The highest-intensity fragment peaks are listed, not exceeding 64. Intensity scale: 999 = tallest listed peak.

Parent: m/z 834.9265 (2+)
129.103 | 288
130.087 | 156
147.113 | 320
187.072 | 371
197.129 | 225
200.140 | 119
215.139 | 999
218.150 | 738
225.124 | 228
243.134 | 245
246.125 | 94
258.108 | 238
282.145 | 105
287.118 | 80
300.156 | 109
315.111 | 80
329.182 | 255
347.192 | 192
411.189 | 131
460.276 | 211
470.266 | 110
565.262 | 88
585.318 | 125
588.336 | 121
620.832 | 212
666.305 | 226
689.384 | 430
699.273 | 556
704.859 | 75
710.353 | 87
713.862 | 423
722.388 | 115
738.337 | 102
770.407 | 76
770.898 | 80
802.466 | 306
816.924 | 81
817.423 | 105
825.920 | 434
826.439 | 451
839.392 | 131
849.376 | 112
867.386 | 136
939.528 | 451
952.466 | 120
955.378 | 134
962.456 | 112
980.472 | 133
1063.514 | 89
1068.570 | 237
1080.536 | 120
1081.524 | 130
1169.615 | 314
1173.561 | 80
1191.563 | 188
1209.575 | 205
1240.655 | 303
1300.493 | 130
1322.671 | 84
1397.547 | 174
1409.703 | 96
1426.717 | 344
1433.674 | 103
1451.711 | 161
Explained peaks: 147.11 = y1 +K | 218.15 = y2 +A | 347.19 = y3 +E | 460.28 = y4 +L | 588.34 = y5 +Q | 689.38 = y6 +T | 802.47 = y7 +L | 939.53 = y8 +H | 470.27 = y8^2 | 1068.57 = y9 +E | 1169.62 = y10 +T | 585.32 = y10^2 | 1240.66 = y11 +A | 620.83 = y11^2 | 1426.72 = y13 +GE | 713.86 = y13^2 | 770.41 = y14^2 +I | 243.13 = b2 +EI | 300.16 = b3 +G | 867.39 = b8 | 980.47 = b9 +L | 1081.52 = b10 +T | 1209.58 = b11 +Q | 1322.67 = b12 +L | 1451.71 = b13 +E | 129.10 = y1-H2O | 130.09 = y1-NH3 | 200.14 = y2-H2O | 329.18 = y3-H2O | 1409.70 = y13-NH3 | 704.86 = y13-H2O^2 | 225.12 = b2-H2O | 282.15 = b3-H2O | 411.19 = b4-H2O | 849.38 = b8-H2O | 962.46 = b9-H2O | 1063.51 = b10-H2O | 1191.56 = b11-H2O | 215.14 = a2 | 839.39 = a8 | 825.92 = prec-H2O^2 | 187.07 = int. GE | 258.11 = int. GEA
Suggested sequence: EIGEATEHLTQLEAK [almost certain]
PTMs: none
Chemical formula: C71H117N19O27
Error: +1.1 ppm
Bond coverage: 14 of 14
Precursor neutral mass: 1667.838 Da
Order not shown by the fragments: none
Apparently also in the isolation window: SWPGC(cam)QEC(cam)PAC(cam)YR (2+, m/z 835.83): 666.31 = y5 | 955.38 = y7 | 1300.49 = y10 | 1397.55 = y11

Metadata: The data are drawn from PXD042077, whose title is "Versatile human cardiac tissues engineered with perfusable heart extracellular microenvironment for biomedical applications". The material is from Sus scrofa domesticus. Decellularized porcine heart extracellular matrix (HEM) hydrogel, used as a scaffold for engineered human cardiac tissues, was profiled by bottom-up proteomics. The design tests reproducibility across production batches from one donor (A#1–A#3) and across different donor hearts (A, B, C). Experimental condition: material: decellularized heart extracellular matrix hydrogel. The enzyme used for digestion was trypsin. Fragmentation was carried out by HCD, with Q Exactive HF as the instrument.